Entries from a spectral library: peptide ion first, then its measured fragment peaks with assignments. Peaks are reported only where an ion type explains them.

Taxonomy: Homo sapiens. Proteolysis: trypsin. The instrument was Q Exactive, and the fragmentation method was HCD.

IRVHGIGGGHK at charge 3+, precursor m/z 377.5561
110.0714 / 100 [imm(H)], 455.2352 / 60 [y5], 563.3402 / 57 [b5], 253.6632 / 48 [b4^2+], 129.1021 / 46 [y1-H2O]
282.1738 / 46 [b5^2+], 147.1125 / 39 [y1], 130.0861 / 30 [y1-NH3], 309.1304 / 27 [internal GGGH], 847.4879 / 27 [b9]
506.3190 / 16 [b4], 819.4931 / 16 [a9], 253.1655 / 14 [b2-NH3], 270.1927 / 14 [b2], 625.3399 / 13 [y7]
127.0862 / 11 [b2-NH3^2+], 568.3206 / 10 [y6], 266.1608 / 9 [y2-H2O], 284.1729 / 9 [y2]
Assignment confidence: almost certain, 99%

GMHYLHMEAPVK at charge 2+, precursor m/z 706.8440
326.1275 / 100 [b3], 110.0713 / 84 [imm(H)], 1087.5569 / 69 [y9], 343.2334 / 68 [y3], 811.4126 / 68 [y7]
924.4948 / 67 [y8], 1070.4514 / 59 [b9], 612.8118 / 56 [y10^2+], 535.7297 / 52 [b9^2+], 308.1170 / 51 [b3-H2O]
147.1125 / 51 [y1], 489.1903 / 45 [b4], 414.2699 / 43 [y4], 999.4147 / 37 [b8], 674.3517 / 34 [y6]
602.2737 / 32 [b5], 130.0861 / 29 [y1-NH3], 739.3319 / 26 [b6], 129.1020 / 25 [y1-H2O], 500.2113 / 24 [b8^2+]
169.1332 / 24 [internal PV-CO], 584.2561 / 23 [b10^2+], 461.1951 / 22 [a4], 301.1290 / 20 [internal HY], 469.1851 / 19 [internal HMEA]
870.3715 / 18 [b7], 543.3122 / 17 [y5], 273.1341 / 14 [internal HY-CO], 197.1280 / 14 [internal PV], 711.3386 / 12 [a6]
414.2135 / 11 [internal HYL], 246.1810 / 11 [y2], 1224.6149 / 10 [y10], 1266.5781 / 10 [b11], 269.1066 / 10 [internal MH]
574.2794 / 9 [a5], 1042.4573 / 8 [a9], 842.3822 / 7 [a7], 161.0740 / 7 [a2], 435.6898 / 6 [b7^2+]
398.1485 / 6 [internal HME], 298.1328 / 6 [a3], 544.2786 / 6 [y9^2+], 370.1705 / 6 [b6^2+], 332.1267 / 6 [internal MEA]
971.4265 / 5 [a8], 511.2334 / 5 [internal LHME], 526.7239 / 5 [b9-H2O^2+], 251.1499 / 5 [internal LH], 678.3299 / 5 [y11^2+]
169.0966 / 5 [internal AP], 545.2545 / 5 [internal MHYL]
Assignment confidence: almost certain, 99%